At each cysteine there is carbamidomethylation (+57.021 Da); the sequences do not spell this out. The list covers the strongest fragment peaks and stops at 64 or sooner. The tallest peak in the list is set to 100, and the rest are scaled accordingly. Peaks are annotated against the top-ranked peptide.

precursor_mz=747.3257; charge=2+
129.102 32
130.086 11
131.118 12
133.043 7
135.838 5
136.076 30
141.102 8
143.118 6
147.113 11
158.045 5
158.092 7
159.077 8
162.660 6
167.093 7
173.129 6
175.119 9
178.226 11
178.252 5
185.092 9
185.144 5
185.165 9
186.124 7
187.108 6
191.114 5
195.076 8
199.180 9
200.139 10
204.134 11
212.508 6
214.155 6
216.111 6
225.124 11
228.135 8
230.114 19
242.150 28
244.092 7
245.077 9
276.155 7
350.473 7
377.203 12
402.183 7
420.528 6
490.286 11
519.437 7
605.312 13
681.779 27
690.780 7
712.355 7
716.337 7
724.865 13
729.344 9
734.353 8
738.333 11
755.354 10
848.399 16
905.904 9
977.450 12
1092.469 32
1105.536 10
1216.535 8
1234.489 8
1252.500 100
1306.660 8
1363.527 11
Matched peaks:
y10 1252.500
y1-18 129.102
y9 1092.469
b2 242.150
y11-18^2+ 681.779
y7 848.399
y5 605.312
y3 377.203
y8 977.450
b2-17 225.124
y1-17 130.086
y1 147.113
y11-17 1363.527
y4 490.286
int(DE) 245.077
y10-18 1234.489
y6 734.353
y2 276.155
y11^2+ 690.780
C(cam) immonium 133.043
b3 402.183
int(EN) 244.092
a2 214.155
Ranking:
1) IQCDENEDITEK | 0.99
Elemental formula: C59H96N16O27S
Intensity explained: 53%
Cleavages seen: 11 of 11
Observed mass: 1492.637 Da
Stretches of unproven order: none

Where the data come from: The material is from Plasmodium berghei anka. Formaldehyde-fixed parasites lysed in RIPA, anti-HA magnetic bead immunoprecipitation, on-bead urea reduction/alkylation and trypsin digestion, C18 desalting; nanoLC-ESI-MS/MS DDA on Q Exactive Plus or Orbitrap Fusion Lumos, 90 min C18 gradient. Conditions of this sample: strain: ANKA; extract: anti-HA co-immunoprecipitation.